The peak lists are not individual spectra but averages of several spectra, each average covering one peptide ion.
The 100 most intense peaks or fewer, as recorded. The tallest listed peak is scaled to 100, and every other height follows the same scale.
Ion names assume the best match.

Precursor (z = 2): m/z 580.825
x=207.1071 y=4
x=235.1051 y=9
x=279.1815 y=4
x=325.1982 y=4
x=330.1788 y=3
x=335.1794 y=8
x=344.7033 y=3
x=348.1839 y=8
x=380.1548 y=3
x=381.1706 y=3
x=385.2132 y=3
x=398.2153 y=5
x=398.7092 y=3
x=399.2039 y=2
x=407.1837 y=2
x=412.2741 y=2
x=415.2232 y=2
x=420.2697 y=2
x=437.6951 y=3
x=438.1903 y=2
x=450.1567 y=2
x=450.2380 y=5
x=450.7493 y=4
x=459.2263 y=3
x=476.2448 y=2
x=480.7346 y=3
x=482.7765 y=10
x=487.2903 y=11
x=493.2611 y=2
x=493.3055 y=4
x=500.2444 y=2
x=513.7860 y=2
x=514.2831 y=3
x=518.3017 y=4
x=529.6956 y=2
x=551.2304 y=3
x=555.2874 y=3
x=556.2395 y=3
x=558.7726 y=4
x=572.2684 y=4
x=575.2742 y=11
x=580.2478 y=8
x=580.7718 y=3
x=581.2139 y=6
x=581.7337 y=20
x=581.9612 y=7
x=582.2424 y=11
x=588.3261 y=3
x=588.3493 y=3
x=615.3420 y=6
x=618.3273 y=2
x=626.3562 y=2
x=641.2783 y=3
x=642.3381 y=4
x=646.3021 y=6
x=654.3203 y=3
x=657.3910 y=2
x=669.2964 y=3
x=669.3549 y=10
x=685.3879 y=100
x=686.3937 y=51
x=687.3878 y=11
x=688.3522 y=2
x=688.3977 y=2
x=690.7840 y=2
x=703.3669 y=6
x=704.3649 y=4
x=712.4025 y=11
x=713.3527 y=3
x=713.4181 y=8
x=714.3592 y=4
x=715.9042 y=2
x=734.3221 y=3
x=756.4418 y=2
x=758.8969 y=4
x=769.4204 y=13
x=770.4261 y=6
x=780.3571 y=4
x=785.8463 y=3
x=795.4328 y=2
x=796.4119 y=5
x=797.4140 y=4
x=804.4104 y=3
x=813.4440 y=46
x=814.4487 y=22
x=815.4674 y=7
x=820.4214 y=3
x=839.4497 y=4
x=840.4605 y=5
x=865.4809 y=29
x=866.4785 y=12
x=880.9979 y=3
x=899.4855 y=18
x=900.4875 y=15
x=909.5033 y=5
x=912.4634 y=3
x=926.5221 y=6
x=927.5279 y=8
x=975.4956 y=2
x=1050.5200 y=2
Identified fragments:
m/z 487.29: y4
m/z 588.35: y5
m/z 685.39: y6
m/z 813.44: y7
m/z 926.52: y8
m/z 235.11: b2
m/z 348.18: b3
m/z 476.24: b4
m/z 795.43: y7-H2O
m/z 796.41: y7-NH3
m/z 398.22: y7-H2O^2+
m/z 398.71: y7-NH3^2+
m/z 909.50: y8-NH3
m/z 330.18: b3-H2O
m/z 459.23: b4-NH3
m/z 555.29: b5-H2O
m/z 207.11: a2
m/z 399.20: y7-NH3^2+ 13C
m/z 686.39: y6 13C
m/z 687.39: y6 13C2
m/z 688.40: y6 13C3
m/z 797.41: y7-NH3 13C
m/z 814.45: y7 13C
Candidates, best first:
#1 SFIQPTQAIR - 99%
Elemental formula: C52H85N15O15
Intensity explained: 44%
Residues the ladder does not order: S1-F2, Q7-R10

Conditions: The sample was sourced from Zea mays. Note that fragmentation was by CID.